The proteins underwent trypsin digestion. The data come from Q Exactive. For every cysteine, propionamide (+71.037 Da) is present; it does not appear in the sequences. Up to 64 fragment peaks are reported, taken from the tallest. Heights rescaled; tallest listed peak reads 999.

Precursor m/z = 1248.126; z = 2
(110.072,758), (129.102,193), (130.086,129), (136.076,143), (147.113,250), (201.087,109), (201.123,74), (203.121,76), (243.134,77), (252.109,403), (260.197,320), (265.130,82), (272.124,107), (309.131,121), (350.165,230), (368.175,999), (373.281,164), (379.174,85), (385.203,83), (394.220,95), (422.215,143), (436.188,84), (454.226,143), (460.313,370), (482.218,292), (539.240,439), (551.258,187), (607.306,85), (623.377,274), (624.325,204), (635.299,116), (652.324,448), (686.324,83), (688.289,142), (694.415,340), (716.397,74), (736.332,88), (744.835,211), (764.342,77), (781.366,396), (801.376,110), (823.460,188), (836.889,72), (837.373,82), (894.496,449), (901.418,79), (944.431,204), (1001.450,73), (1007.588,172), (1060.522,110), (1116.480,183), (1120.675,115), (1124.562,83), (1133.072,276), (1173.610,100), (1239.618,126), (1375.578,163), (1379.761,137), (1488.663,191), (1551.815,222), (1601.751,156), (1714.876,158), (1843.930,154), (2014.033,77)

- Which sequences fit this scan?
  MVHNGIEYGDMQLIAEAYSLLK (99%)

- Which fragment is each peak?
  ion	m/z
y1	147.113
y2	260.197
y3	373.281
y4	460.313
y5	623.377
y6	694.415
y7	823.460
y8	894.496
y9	1007.588
y12	1379.761
y14	1551.815
y15	1714.876
y16	1843.930
y18	2014.033
y20 2+	1133.072
b3	368.175
b4	482.218
b5	539.240
b6	652.324
b7	781.366
b8	944.431
b9	1001.450
b10	1116.480
b12	1375.578
b12 2+	688.289
b13	1488.663
b13 2+	744.835
b14	1601.751
b14 2+	801.376
b15 2+	836.889
b16 2+	901.418
y1-H2O	129.102
y1-NH3	130.086
y20-NH3 2+	1124.562
b3-H2O	350.165
b6-NH3	635.299
b7-NH3	764.342
a2	203.121
a4	454.226
precursor-NH3 2+	1239.618
internal-AE	201.087
internal-SL	201.123
internal-IE	243.134
internal-HN	252.109
internal-AEA	272.124
internal-HNG	309.131
internal-HNGI	422.215
Imm-H	110.072
Imm-Y	136.076

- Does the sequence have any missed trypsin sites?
  None were missed.

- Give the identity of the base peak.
  That peak, m/z 368.175, is b3: the first 3 residues (MVH), charge 1+.